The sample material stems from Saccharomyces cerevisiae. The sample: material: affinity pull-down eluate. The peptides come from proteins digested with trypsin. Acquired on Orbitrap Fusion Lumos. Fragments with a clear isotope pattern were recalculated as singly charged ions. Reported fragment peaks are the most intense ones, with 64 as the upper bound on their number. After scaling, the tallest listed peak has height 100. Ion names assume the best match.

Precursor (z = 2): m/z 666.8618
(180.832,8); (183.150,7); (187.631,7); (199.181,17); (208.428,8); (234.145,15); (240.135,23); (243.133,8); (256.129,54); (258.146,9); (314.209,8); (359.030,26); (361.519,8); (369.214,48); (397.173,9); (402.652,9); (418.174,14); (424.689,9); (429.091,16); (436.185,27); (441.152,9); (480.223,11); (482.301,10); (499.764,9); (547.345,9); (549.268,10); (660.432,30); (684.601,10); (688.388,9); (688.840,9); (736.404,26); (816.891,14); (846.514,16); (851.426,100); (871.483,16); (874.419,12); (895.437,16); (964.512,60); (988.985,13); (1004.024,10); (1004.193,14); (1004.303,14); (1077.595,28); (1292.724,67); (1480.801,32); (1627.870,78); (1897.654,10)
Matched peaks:
- b2, 256.129
- b3, 369.214
- b4, 482.301
- y6, 736.404
- y7, 851.426
- y8, 964.512
- y9, 1077.595
Interpretation: (fo)-VQLLDATEIFR - 40%; else something else - 60%
Precursor neutral mass: 1331.709 Da